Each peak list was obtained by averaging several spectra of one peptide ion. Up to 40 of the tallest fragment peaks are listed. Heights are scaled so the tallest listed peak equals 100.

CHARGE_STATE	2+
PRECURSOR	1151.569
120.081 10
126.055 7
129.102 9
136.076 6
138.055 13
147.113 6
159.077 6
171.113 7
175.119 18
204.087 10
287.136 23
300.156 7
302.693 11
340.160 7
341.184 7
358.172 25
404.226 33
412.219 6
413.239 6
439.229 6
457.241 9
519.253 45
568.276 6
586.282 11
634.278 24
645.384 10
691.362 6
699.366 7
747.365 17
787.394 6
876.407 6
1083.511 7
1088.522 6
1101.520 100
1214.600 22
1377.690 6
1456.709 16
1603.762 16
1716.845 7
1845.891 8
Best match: TGQAVELFNQLPQELN[+0.9840]DTQR, probability 0.99
Chemical formula: C98H156N28O36 | Calculated mass: 2301.1237 Da | Cleavages seen: 15 of 19
What each peak is: 1101.520 [y9], 519.253 [y4], 404.226 [y3], 358.172 [b4], 634.278 [y5], 287.136 [b3], 1214.600 [y10], 175.119 [y1], 747.365 [y6], 1603.762 [y13], 1456.709 [y12], 586.282 [b6], 120.081 [immonium F], 457.241 [b5], 1845.891 [y15], 699.366 [b7], 300.156 [internal-AVE], 340.160 [b4-H2O], 1083.511 [y9-H2O], 1716.845 [y14], 171.113 [internal-AV], 876.407 [y7], 413.239 [internal-AVEL], 159.077 [b2], 568.276 [b6-H2O], 439.229 [b5-H2O]

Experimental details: The biological source of the sample is Escherichia coli. Fragmentation mode: HCD.